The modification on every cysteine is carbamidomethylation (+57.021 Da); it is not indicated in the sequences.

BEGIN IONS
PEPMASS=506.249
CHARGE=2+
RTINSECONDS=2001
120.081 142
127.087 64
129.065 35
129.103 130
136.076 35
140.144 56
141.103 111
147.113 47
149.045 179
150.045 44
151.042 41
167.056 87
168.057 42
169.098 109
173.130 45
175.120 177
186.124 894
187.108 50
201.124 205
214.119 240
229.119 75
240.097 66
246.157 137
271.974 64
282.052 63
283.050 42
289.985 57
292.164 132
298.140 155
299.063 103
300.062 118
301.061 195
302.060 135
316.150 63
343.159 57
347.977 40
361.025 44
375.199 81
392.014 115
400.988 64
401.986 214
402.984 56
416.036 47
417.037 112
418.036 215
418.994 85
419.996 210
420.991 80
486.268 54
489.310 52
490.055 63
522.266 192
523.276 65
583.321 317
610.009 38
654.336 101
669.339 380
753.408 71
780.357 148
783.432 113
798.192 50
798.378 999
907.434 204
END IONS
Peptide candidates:
- NVEFFEAR (secure, 99%)
Formula: C46H66N12O14 | Bonds covered: 6 of 7
Fragment ions: imm F 120.081 | y1 175.120 | a2 186.124 | int VE-CO 201.124 | b2 214.119 | int VE 229.119 | y2 246.157 | b3 343.159 | y3 375.199 | y4 522.266 | y5 669.339 | y6-H2O 780.357 | y6 798.378

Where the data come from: The proteins were cleaved with trypsin. Instrument and fragmentation method: LTQ Orbitrap Elite, HCD.